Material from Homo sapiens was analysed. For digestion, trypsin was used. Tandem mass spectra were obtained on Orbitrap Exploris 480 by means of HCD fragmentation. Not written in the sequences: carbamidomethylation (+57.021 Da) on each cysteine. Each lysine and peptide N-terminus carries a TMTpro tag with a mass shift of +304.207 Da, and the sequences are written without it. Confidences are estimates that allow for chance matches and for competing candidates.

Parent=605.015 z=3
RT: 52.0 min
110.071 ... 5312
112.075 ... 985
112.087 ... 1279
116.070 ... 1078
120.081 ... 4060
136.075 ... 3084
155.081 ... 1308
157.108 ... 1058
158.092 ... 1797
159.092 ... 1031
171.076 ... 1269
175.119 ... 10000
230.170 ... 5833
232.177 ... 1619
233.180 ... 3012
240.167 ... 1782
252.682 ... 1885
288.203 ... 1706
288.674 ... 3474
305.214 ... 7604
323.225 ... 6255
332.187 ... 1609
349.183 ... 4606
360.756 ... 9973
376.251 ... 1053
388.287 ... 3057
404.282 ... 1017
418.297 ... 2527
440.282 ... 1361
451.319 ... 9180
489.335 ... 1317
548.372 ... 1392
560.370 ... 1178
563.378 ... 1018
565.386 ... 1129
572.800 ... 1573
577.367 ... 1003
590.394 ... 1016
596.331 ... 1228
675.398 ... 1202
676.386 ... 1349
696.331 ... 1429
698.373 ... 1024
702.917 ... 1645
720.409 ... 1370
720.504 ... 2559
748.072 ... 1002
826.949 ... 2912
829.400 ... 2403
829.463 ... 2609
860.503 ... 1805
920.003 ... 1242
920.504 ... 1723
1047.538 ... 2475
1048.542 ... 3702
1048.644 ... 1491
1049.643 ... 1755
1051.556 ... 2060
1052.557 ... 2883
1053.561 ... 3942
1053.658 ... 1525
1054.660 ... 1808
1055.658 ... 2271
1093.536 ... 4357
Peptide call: LAGESESN(deam)LRK (0.95)
Molecular formula: C65[13C]14H135N17[15N]4O26
Calculated mass: 1812.0238 Da
Share of listed intensity explained: 26%
Bond coverage: 5 of 10
Precursor neutral mass: 1812.023 Da
Ions assigned:
110.071 ... 5312 (none)
112.075 ... 985 (none)
112.087 ... 1279 (imm R-NH3)
116.070 ... 1078 (none)
120.081 ... 4060 (none)
136.075 ... 3084 (none)
155.081 ... 1308 (none)
157.108 ... 1058 (none)
158.092 ... 1797 (none)
159.092 ... 1031 (none)
171.076 ... 1269 (none)
175.119 ... 10000 (none)
230.170 ... 5833 (none)
232.177 ... 1619 (none)
233.180 ... 3012 (none)
240.167 ... 1782 (none)
252.682 ... 1885 (none)
288.203 ... 1706 (none)
288.674 ... 3474 (none)
305.214 ... 7604 (cleaved tag)
323.225 ... 6255 (none)
332.187 ... 1609 (none)
349.183 ... 4606 (none)
360.756 ... 9973 (y3(2+))
376.251 ... 1053 (none)
388.287 ... 3057 (none)
404.282 ... 1017 (none)
418.297 ... 2527 (b1)
440.282 ... 1361 (none)
451.319 ... 9180 (y1)
489.335 ... 1317 (b2)
548.372 ... 1392 (none)
560.370 ... 1178 (none)
563.378 ... 1018 (none)
565.386 ... 1129 (none)
572.800 ... 1573 (none)
577.367 ... 1003 (none)
590.394 ... 1016 (y2-NH3)
596.331 ... 1228 (none)
675.398 ... 1202 (b4)
676.386 ... 1349 (none)
696.331 ... 1429 (none)
698.373 ... 1024 (y10(2+))
702.917 ... 1645 (none)
720.409 ... 1370 (none)
720.504 ... 2559 (y3)
748.072 ... 1002 (none)
826.949 ... 2912 (none)
829.400 ... 2403 (none)
829.463 ... 2609 (none)
860.503 ... 1805 (none)
920.003 ... 1242 (none)
920.504 ... 1723 (none)
1047.538 ... 2475 (none)
1048.542 ... 3702 (none)
1048.644 ... 1491 (none)
1049.643 ... 1755 (none)
1051.556 ... 2060 (none)
1052.557 ... 2883 (none)
1053.561 ... 3942 (none)
1053.658 ... 1525 (none)
1054.660 ... 1808 (none)
1055.658 ... 2271 (none)
1093.536 ... 4357 (b8)